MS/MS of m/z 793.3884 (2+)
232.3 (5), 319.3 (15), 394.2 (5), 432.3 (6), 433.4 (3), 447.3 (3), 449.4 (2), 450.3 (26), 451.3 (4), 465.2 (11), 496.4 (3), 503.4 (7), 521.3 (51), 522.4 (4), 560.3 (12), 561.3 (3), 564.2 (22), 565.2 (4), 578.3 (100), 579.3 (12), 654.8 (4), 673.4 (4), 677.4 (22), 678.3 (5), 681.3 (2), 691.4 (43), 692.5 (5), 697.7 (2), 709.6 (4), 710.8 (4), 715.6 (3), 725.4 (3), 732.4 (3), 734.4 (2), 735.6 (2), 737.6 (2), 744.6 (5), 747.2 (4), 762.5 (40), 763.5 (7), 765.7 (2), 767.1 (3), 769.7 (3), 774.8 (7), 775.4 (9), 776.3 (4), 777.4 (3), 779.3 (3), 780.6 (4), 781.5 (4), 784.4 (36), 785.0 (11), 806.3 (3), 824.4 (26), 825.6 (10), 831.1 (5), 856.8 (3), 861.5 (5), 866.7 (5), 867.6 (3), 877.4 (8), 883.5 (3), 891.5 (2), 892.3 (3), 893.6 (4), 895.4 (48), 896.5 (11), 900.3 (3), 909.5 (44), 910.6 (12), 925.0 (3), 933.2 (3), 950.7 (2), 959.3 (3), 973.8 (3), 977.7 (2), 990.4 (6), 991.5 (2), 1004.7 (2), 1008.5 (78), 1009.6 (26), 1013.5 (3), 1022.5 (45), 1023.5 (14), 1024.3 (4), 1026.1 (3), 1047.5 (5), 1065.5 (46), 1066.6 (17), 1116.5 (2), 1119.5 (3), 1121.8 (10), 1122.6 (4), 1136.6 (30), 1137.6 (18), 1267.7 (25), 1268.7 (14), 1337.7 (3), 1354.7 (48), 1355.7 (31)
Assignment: DYDAVLFAIGAMSGR (near certain)
Modifications: none; Monoisotopic mass: 1584.7606 Da; Mass error: +1.0 ppm; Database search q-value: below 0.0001; Measured neutral mass: 1584.762 Da; Residues the ladder does not order: D1-D3, G14-R15
Interpreted peaks:
232.3: y2
319.3: y3
450.3: y4
521.3: y5
578.3: y6
691.4: y7
762.5: y8
909.5: y9
1022.5: y10
1121.8: y11
394.2: b3
465.2: b4
564.2: b5
677.4: b6
824.4: b7
895.4: b8
1008.5: b9
1065.5: b10
1136.6: b11
1267.7: b12
1354.7: b13
432.3: y4-H2O
560.3: y6-H2O
673.4: y7-H2O
891.5: y9-H2O
1004.7: y10-H2O
877.4: b8-H2O
990.4: b9-H2O
1047.5: b10-H2O
784.4: precursor-H2O^2
451.3: y4+i
522.4: y5+i
565.2: b5+i
579.3: y6+i
678.3: b6+i
692.5: y7+i
763.5: y8+i
825.6: b7+i
896.5: b8+i
910.6: y9+i
991.5: b9-H2O+i
1009.6: b9+i
1023.5: y10+i
1066.6: b10+i
1122.6: y11+i
1137.6: b11+i
1268.7: b12+i
1355.7: b13+i

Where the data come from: The study's record names Bathymodiolus thermophilus and Bathymodiolus azoricus. The sample: material: gill tissue. The protease here was trypsin. Expect fragment mass errors of up to 0.5 m/z.